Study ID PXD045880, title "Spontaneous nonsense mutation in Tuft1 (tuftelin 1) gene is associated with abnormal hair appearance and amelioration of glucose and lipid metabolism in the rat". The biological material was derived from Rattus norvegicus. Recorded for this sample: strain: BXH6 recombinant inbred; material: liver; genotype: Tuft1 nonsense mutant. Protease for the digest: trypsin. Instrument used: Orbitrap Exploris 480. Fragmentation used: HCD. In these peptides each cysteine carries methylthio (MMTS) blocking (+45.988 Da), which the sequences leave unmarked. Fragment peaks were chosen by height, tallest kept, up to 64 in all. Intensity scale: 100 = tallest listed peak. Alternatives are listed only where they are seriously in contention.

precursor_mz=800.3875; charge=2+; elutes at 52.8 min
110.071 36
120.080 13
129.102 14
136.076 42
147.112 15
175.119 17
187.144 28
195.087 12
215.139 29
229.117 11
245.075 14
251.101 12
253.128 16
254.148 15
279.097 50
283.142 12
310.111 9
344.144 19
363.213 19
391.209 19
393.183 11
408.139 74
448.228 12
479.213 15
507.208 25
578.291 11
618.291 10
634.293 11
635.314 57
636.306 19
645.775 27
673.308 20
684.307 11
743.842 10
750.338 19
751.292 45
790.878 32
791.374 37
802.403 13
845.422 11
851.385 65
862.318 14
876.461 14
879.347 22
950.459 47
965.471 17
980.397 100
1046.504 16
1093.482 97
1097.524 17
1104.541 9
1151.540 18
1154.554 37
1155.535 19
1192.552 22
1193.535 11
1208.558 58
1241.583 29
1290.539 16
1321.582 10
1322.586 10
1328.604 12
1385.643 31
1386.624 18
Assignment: LTGSSGFVTDGPGNYK (almost certain, 99%)
Mods: none; Formula: C70H106N18O25; Monoisotopic mass: 1598.7577 Da; Matched intensity: 36%; Residues the ladder does not order: P12-Y15
Annotation: 120.080 imm(F) | 129.102 y1-H2O | 136.076 imm(Y) | 147.112 y1 | 187.144 a2 | 215.139 b2 | 254.148 b3-H2O | 578.291 y5 | 618.291 y6-NH3 | 635.314 y6 | 684.307 y14-H2O²⁺ | 743.842 y15²⁺ | 750.338 y7 | 791.374 precursor-H2O²⁺ | 851.385 y8 | 950.459 y9 | 965.471 b10 | 1097.524 y10 | 1154.554 y11 | 1241.583 y12 | 1328.604 y13 | 1385.643 y14